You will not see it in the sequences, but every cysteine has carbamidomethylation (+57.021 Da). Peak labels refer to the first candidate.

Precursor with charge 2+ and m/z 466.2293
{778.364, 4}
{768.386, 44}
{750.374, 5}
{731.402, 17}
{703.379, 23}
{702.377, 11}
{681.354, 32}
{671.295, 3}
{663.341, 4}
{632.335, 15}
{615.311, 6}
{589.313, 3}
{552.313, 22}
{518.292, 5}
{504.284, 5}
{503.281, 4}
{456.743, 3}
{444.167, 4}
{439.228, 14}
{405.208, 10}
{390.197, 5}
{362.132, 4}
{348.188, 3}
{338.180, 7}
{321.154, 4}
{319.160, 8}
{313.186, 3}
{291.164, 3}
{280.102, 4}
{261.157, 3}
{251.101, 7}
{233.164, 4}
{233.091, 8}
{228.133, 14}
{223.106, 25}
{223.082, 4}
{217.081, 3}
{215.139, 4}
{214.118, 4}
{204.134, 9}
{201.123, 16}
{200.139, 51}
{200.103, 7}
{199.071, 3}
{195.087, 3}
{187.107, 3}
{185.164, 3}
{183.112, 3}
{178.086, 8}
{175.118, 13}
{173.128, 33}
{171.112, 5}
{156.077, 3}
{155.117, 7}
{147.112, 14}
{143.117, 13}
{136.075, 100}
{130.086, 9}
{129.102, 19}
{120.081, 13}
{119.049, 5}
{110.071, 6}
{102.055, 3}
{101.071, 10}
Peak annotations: Imm-Y 136.075 | y(6) 768.386 | y(5) 681.354 | a(2) 223.106 | y(4) 552.313 | y(3) 439.228 | y(1) 175.118 | b(2)-18 233.091 | b(2) 251.101 | y(2) 338.180 | y(6)-18 750.374 | y(5)-18 663.341 | y(2)-17 321.154 | internal-LT 215.139 | b(3)-18 362.132 | Imm-E 102.055 | internal-SE 217.081 | internal-SE-18 199.071
Likeliest peptide: YSELTYR
Match confidence: 0.99
Elemental formula: C42H62N10O14
Monoisotopic mass: 930.4447 Da
Precursor mass error: -0.7 ppm
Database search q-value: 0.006
Species: Dictyostelium discoideum

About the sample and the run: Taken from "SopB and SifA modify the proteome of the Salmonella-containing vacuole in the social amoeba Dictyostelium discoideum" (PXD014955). Organisms in this study: Dictyostelium discoideum and Salmonella enterica subsp. enterica serovar Typhimurium str. 14028S. The study asks how the Salmonella Typhimurium effectors SopB and SifA remodel the Salmonella-containing vacuole in the amoeba Dictyostelium discoideum. Fractions enriched in the vacuoles were isolated from amoebae infected with wild-type, sopB or sifA bacteria and analysed by gel-fractionated shotgun proteomics. Recorded for this sample: fraction: gel slice 7. The enzyme used for digestion was trypsin. Instrument and fragmentation method: Q Exactive, HCD.